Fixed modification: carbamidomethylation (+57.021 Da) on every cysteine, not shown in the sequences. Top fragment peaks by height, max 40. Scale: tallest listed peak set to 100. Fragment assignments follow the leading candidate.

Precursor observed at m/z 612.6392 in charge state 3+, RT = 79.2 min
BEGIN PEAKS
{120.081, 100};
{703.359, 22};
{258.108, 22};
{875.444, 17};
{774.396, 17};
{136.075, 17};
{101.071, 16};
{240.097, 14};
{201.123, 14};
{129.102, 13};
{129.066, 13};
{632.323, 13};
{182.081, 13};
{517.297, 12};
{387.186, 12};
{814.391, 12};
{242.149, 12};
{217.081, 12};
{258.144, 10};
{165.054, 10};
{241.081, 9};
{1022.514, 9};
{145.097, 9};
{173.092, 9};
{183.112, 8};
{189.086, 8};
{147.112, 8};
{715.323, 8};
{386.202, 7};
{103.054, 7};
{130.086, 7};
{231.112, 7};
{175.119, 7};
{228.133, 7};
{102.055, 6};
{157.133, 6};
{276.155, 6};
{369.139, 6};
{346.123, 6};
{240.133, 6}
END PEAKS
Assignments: 101.071 (a_2), 102.055 (imm(E)), 120.081 (imm(F)), 129.066 (b_2), 129.102 (y_1-H2O), 130.086 (y_1-NH3), 145.097 (internal TA-CO), 147.112 (y_1), 173.092 (internal TA), 183.112 (internal LS-H2O), 189.086 (internal SE-CO), 201.123 (internal LS), 217.081 (internal SE), 228.133 (internal QV), 240.097 (internal EQ-H2O), 242.149 (b_3), 258.108 (internal EQ), 258.144 (y_2-H2O), 276.155 (y_2), 346.123 (internal SEE), 386.202 (y_3-H2O), 387.186 (y_3-NH3), 517.297 (y_4), 632.323 (y_5), 703.359 (y_6), 715.323 (b_7), 774.396 (y_7), 814.391 (b_8), 875.444 (y_8), 1022.514 (y_9)
Interpretation: AGLSEEQVFTAADLQEK (0.99)
Error: +0.5 ppm | Share of listed intensity explained: 83% | Cleavages seen: 11 of 16 | Neutral mass: 1834.896 Da

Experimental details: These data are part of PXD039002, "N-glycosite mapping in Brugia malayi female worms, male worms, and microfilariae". The sample comes from Brugia malayi. Sample conditions: material: microfilariae; time: microfilariae; treatment: PNGase F deglycosylation in 18O water; extract: total tryptic peptides (no enrichment). The proteins had been digested by trypsin. The mass spectrometer used was Q Exactive, with HCD as the fragmentation method.